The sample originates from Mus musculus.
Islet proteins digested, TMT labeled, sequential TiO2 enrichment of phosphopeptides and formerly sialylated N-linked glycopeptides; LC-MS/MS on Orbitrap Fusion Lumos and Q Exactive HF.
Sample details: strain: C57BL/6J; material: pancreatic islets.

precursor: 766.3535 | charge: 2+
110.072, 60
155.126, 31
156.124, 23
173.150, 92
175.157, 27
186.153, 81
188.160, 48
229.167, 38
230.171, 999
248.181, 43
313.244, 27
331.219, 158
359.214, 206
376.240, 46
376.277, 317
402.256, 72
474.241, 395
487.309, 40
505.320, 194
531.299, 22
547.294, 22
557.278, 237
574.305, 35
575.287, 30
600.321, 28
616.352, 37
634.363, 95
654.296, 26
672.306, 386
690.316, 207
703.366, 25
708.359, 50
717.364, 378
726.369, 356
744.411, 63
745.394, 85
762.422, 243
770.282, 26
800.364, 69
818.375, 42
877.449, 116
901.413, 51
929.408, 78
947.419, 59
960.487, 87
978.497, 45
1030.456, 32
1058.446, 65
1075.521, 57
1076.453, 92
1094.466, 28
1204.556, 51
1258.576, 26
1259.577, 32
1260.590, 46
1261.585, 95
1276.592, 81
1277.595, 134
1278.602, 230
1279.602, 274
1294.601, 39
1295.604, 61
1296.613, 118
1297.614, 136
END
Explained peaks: 376.28: y1 | 505.32: y2 | 634.36: y3 | 762.42: y4 | 877.45: y5 | 359.21: b1 | 474.24: b2 | 770.28: b4 | 487.31: y2-H2O | 616.35: y3-H2O | 744.41: y4-H2O | 745.39: y4-NH3 | 960.49: y6-H3PO4 | 1075.52: y7-H3PO4 | 557.28: b3-H3PO4 | 672.31: b4-H3PO4 | 800.36: b5-H3PO4 | 929.41: b6-H3PO4 | 331.22: a1 | 717.36: parent-H3PO4++ | 230.17: tag ion
Top hit: [TMT6plex]-EDT[Phospho]DQEEK[TMT6plex] (confidence 99%)
Formula: C54[13C]8H101N12[15N]2O28P
Calculated monoisotopic mass: 1530.6856 Da
Mass error: +4.4 ppm
Explained intensity: 58%
Species: Mus musculus